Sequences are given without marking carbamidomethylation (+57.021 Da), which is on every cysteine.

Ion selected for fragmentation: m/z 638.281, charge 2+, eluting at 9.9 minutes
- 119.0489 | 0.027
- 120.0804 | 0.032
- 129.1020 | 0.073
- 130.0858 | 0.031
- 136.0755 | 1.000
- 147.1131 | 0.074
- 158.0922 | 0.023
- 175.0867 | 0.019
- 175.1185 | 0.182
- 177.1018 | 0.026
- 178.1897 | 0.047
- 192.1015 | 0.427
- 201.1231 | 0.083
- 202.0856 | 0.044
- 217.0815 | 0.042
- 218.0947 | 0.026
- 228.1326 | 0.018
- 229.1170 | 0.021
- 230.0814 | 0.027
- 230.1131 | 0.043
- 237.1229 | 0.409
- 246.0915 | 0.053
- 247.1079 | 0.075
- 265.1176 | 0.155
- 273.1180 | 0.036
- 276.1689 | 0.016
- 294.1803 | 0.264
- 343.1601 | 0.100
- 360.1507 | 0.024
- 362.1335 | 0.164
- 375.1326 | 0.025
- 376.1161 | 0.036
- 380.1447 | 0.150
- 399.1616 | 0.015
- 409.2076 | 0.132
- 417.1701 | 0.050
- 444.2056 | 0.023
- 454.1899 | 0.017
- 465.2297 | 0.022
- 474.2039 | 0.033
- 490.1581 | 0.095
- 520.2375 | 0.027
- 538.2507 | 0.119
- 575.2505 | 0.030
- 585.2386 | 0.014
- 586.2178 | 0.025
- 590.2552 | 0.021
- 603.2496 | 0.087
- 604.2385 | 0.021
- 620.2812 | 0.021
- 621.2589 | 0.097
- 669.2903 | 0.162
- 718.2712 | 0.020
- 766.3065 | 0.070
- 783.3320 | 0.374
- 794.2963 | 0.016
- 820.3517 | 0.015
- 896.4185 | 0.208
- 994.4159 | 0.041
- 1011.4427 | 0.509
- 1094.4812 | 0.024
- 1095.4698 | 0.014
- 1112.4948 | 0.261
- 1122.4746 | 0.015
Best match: YTDINMEDFK, very strong, 99%
Modified residues: none; Chemical formula: C56H82N12O20S; Calculated mass: 1274.5489 Da; Explained intensity: 78%; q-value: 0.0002; Measured neutral mass: 1274.547 Da; Order taken from the database: none
Identified fragments: 147.11 y1; 294.18 y2; 409.21 y3; 538.25 y4; 669.29 y5; 783.33 y6; 896.42 y7; 1011.44 y8; 1112.49 y9; 265.12 b2; 380.14 b3; 129.10 y1-H2O; 130.09 y1-NH3; 276.17 y2-H2O; 520.24 y4-H2O; 766.31 y6-NH3; 994.42 y8-NH3; 1094.48 y9-H2O; 1095.47 y9-NH3; 247.11 b2-H2O; 362.13 b3-H2O; 237.12 a2; 201.12 DI-CO internal; 217.08 TD internal; 218.09 NM-CO internal; 228.13 IN internal; 229.12 DI internal; 246.09 NM internal; 343.16 DIN internal; 375.13 NME internal; 376.12 MED internal; 444.21 TDIN internal; 474.20 DINM internal; 490.16 NMED internal; 120.08 imm(F); 136.08 imm(Y)

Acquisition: The proteins had been digested by trypsin. The instrument was Orbitrap Fusion Lumos.